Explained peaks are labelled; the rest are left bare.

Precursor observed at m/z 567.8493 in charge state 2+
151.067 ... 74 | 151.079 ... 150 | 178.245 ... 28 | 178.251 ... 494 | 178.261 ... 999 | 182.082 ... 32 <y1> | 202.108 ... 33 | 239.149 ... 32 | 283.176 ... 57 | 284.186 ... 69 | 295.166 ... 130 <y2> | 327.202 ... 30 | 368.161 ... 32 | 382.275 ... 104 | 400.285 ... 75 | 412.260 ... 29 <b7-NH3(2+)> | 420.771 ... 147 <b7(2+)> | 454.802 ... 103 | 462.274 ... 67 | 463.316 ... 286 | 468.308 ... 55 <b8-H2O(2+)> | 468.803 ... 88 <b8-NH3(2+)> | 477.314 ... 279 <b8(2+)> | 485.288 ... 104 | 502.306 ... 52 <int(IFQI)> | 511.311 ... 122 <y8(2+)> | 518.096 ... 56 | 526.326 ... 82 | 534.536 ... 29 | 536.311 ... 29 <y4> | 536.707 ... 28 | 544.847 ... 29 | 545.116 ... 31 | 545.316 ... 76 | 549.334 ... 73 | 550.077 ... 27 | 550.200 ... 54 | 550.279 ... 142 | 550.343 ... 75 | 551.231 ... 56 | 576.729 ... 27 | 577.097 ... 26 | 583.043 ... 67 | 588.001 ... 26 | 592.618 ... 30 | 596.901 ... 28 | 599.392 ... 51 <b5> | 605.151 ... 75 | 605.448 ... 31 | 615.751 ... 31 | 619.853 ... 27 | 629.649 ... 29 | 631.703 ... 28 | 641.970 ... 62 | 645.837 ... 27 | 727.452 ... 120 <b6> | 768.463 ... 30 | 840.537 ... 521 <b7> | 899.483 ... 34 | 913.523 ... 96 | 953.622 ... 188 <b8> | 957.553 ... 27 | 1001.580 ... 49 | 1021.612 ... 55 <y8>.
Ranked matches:
1. IPKIFQILY, 0.99
Calculated mass: 1133.6849 Da
Bonds covered: 5 of 8
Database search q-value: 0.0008
Protein's organism: Homo sapiens

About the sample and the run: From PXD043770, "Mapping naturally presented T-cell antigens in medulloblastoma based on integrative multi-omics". Origin (species): Homo sapiens. Experimental condition: material: brain tumor tissue; clinical group: medulloblastoma; extract: HLA class I immunoprecipitation (W6/32). No digest: the peptides were measured without adding a protease. The spectra come from Orbitrap Fusion Lumos, and fragmentation was by CID.